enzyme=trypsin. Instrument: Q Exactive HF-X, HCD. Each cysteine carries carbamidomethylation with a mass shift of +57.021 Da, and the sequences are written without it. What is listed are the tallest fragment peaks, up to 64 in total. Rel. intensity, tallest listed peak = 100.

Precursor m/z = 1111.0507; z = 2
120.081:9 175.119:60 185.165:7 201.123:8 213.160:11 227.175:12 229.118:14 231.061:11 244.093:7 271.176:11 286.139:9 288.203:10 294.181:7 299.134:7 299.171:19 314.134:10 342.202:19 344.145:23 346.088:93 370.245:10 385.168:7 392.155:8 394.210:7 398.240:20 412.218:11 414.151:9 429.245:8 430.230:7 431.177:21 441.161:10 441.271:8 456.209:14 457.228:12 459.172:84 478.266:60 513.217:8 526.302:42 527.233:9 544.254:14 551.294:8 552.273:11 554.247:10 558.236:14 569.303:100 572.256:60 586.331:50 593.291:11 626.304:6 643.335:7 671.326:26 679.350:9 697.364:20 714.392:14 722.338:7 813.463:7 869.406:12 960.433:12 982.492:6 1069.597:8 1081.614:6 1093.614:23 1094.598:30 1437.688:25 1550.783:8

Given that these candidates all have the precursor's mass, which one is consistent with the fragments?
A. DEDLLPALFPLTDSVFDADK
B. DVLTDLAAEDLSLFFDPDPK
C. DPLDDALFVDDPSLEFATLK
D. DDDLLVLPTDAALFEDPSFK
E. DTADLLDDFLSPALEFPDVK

Choose D, DDDLLVLPTDAALFEDPSFK. b and y ions with a match: 0 for A, 1 for B, 0 for C, 12 for D and 0 for E.

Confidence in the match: 99%
Fragment assignments:
mz,ion
120.081,imm(F)
231.061,b2
294.181,y2
314.134,PTD internal
342.202,DLL internal
344.145,DDL internal
346.088,b3
431.177,a4
441.161,b4-H2O
441.271,DLLV internal
456.209,PTDAA internal
457.228,DDLL internal
459.172,b4
478.266,y4
554.247,b5-H2O
572.256,b5
593.291,y5
671.326,b6
722.338,y6
869.406,y7
1437.688,y13
1550.783,y14